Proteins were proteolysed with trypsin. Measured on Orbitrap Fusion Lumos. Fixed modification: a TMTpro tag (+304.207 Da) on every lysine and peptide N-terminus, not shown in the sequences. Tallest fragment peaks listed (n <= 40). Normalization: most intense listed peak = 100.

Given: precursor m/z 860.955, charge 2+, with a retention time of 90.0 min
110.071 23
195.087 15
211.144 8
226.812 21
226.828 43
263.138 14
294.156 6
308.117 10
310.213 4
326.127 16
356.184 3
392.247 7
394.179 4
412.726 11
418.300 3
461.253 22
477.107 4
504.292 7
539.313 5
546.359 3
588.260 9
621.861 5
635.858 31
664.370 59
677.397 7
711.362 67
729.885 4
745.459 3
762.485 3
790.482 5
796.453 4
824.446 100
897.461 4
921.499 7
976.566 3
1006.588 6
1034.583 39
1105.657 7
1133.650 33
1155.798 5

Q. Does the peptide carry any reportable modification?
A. None.

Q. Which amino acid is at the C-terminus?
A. Residue: phenylalanine (F).

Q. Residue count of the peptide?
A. It contains 13 residues.

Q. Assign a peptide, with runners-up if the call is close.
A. SFGDIPLVHGMPF, probability 0.99

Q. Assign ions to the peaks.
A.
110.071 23 immonium H
195.087 15 int(HG)
211.144 8 int(IP)
226.812 21 unassigned
226.828 43 unassigned
263.138 14 y2
294.156 6 int(VHG)
308.117 10 unassigned
310.213 4 int(PLV)
326.127 16 int(HGM)
356.184 3 unassigned
392.247 7 b1
394.179 4 y3
412.726 11 unassigned
418.300 3 unassigned
461.253 22 unassigned
477.107 4 unassigned
504.292 7 int(PLVHG)
539.313 5 b2
546.359 3 unassigned
588.260 9 y5
621.861 5 unassigned
635.858 31 b9^2
664.370 59 b10^2
677.397 7 unassigned
711.362 67 b4
729.885 4 b11^2
745.459 3 unassigned
762.485 3 unassigned
790.482 5 unassigned
796.453 4 a5
824.446 100 b5
897.461 4 y8
921.499 7 b6
976.566 3 unassigned
1006.588 6 a7
1034.583 39 b7
1105.657 7 a8
1133.650 33 b8
1155.798 5 unassigned

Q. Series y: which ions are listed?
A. y2, y3, y5 and y8.

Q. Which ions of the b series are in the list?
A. b1, b2, b4, b5, b6, b7, b8, b9, b10 and b11.

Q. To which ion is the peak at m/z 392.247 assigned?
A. m/z: 392.247 | Ion: b1 | Description: the first residue (S), charge 1+

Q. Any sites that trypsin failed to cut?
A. There are none.